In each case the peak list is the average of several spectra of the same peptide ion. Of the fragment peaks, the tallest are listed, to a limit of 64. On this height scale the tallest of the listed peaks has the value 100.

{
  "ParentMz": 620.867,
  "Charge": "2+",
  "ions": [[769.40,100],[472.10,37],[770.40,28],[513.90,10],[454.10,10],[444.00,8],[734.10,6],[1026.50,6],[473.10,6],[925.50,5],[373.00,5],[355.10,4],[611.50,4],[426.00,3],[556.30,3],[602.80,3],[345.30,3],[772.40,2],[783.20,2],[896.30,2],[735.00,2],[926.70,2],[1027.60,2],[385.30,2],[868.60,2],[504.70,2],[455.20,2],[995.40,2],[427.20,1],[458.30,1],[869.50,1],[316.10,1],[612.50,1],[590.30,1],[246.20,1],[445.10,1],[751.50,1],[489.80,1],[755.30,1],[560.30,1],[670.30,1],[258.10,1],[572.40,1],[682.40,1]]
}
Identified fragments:
- 769.40: y7
- 925.50: y9 +GV
- 1026.50: y10 +T
- 513.90: y10++
- 373.00: b4
- 472.10: b5 +V
- 783.20: b8 +PTL
- 896.30: b9 +L
- 355.10: b4-H2O
- 454.10: b5-H2O
- 444.00: a5
- 455.20: b5-H2O M+1
- 473.10: b5 M+1
- 770.40: y7 M+1
- 1027.60: y10 M+1
Plausible peptides: {"DVTGVPTLLVAR": "confident, 99%"}
Explained intensity: 81%
From protein: Isocitrate lyase (aceA, P0A9G6)
Residues: 221-232
Stretches of unproven order: D1-V2, P6-L8, V10-R12

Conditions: The sample material stems from Escherichia coli. The experiment used CID for fragmentation. Fragment tolerance: 0.5 m/z.